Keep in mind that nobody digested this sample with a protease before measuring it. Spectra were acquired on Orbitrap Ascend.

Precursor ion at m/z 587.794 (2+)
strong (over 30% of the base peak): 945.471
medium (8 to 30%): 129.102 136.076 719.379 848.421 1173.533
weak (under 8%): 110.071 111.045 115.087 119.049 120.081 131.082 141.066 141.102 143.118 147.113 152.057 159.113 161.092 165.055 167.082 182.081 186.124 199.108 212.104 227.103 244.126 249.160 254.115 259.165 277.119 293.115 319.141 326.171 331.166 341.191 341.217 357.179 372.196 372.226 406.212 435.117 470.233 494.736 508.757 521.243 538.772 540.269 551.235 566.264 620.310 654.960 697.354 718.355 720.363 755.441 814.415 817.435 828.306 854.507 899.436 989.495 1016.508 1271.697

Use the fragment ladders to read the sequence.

Converting the precursor at m/z 587.794 (2+) to neutral mass gives 1173.573 Da.

y ladder (C-terminus first), start = water + proton (19.018):
y1 147.113: +128.095 = K
y3 406.212: +259.099 = a gap that may be C + R, or M + Q (this step gives no order)
y4 521.243: +115.031 = D
y5 620.310: +99.067 = V
y6 719.379: +99.069 = V
y7 848.421: +129.042 = E
y8 945.471: +97.050 = P
y9 1016.508: +71.037 = A
Remaining mass between the last y ion and MH+: 158.07 = a gap that may be A + S, or G + T (this step gives no order)

Partial sequence: (158.07 Da)APEVVD(259.099 Da)K.

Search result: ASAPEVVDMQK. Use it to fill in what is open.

158.07 Da is AS, whose residues add up to 158.069.
259.099 Da is MQ, whose residues add up to 259.099.
Total: 1173.570 Da calculated, 1173.573 Da from the precursor.

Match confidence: confident, 99%
Peak labels:
147.113 y1
406.212 y3
521.243 y4
620.310 y5
719.379 y6
848.421 y7
945.471 y8
1016.508 y9
508.757 y9++
129.102 y1-H2O
141.066 b2-H2O
212.104 b3-H2O
131.082 a2
199.108 internal-PE-CO
227.103 internal-PE
326.171 internal-PEV
540.269 internal-PEVVD